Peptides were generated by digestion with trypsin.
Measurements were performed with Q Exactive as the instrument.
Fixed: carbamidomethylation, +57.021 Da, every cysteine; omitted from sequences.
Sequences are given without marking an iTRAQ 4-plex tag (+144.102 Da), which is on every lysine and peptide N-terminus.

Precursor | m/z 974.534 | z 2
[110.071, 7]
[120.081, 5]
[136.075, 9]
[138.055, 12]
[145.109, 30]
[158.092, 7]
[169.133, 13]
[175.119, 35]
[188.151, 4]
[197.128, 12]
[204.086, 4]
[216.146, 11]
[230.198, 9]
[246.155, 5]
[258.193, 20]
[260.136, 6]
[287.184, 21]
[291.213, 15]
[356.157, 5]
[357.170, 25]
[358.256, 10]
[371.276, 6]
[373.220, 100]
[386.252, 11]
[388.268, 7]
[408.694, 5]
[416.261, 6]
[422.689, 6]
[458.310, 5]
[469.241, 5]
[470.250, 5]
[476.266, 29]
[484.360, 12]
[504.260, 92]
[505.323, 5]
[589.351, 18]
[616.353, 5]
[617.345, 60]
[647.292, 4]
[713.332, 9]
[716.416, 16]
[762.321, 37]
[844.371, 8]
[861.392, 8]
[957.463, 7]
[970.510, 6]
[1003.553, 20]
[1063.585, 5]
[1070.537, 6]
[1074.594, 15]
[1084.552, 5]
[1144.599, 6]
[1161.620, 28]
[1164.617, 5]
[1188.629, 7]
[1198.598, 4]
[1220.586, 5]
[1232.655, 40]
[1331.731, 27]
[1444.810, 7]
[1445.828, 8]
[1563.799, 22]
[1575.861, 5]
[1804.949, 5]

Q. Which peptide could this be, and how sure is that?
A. LDMLVASAGTGGTITGIAR (prob. 99%)

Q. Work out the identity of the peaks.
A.
m/z 175.119: y1
m/z 246.155: y2
m/z 416.261: y4
m/z 1003.553: y11
m/z 1074.594: y12
m/z 1161.620: y13
m/z 1232.655: y14
m/z 1331.731: y15
m/z 1444.810: y16
m/z 1575.861: y17
m/z 258.193: b1
m/z 373.220: b2
m/z 504.260: b3
m/z 617.345: b4
m/z 716.416: b5
m/z 158.092: y1-NH3
m/z 1144.599: y13-NH3
m/z 230.198: a1
m/z 476.266: a3
m/z 589.351: a4
m/z 145.109: tag ion